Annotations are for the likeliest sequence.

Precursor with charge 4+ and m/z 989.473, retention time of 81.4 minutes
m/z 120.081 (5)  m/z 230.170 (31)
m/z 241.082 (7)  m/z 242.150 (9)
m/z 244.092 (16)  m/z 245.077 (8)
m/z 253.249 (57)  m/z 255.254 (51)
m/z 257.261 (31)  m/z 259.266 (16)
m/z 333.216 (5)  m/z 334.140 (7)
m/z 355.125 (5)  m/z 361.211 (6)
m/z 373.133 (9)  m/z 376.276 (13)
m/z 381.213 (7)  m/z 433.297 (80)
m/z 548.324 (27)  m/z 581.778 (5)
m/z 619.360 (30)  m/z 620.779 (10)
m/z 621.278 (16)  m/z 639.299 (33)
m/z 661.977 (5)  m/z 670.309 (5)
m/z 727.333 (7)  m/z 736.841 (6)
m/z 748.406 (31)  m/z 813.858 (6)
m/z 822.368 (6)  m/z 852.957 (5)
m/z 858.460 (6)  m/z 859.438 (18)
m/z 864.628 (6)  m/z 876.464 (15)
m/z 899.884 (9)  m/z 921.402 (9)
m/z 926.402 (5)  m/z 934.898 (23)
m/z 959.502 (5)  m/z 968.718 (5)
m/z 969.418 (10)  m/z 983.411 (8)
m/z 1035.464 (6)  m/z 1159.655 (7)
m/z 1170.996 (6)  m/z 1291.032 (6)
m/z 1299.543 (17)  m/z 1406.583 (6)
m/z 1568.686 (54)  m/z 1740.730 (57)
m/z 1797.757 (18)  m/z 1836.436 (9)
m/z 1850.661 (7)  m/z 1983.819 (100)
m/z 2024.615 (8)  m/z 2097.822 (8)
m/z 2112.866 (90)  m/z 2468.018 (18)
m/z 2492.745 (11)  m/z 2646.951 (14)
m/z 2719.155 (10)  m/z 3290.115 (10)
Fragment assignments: 376.276: y1 +K[+229.1629], 433.297: y2 +G, 548.324: y3 +D, 619.360: y4 +A, 748.406: y5 +E, 876.464: y6 +Q, 1159.655: y9 +GIL, 361.211: b1 +[+229.1629]-M, 639.299: b3 +YD, 969.418: b7, 620.779: b9(2+) +RD, 670.309: b10(2+) +V, 727.333: b12(2+) +GG, 1568.686: b13 +D, 1740.730: b15 +GD, 1797.757: b16 +G, 934.898: b17(2+) +A, 1983.819: b18 +D, 2112.866: b19 +E, 1299.543: b23(2+), 858.460: y6-18, 859.438: y6-17, 983.411: b18-18(2+), 1291.032: b23-17(2+), 333.216: a1, 242.150: int LQ, 244.092: int NE, 245.077: int DE, 355.125: int NEE-18, 373.133: int NEE, 230.170: tag ion
Best hit: [+229.1629]-MYDSAGDRDVGGDGDGADELNEEVVGILQEADGK[+229.1629] (near certain)
Formula: C158[13C]8H262N42[15N]2O65S
Explained intensity: 66%
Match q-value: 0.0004
Protein's organism: Pisum sativum
Order not fixed by the main ion series: Y2-D3, S4-D7, R8-D9, G14-D15, L20-E23, G26-L28

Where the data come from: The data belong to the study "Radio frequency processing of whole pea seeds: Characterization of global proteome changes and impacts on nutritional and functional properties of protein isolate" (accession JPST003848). The sample was sourced from Lathyrus oleraceus subsp. oleraceus. The sample: material: seed protein isolate. Digestion: trypsin. Acquisition instrument: Q Exactive.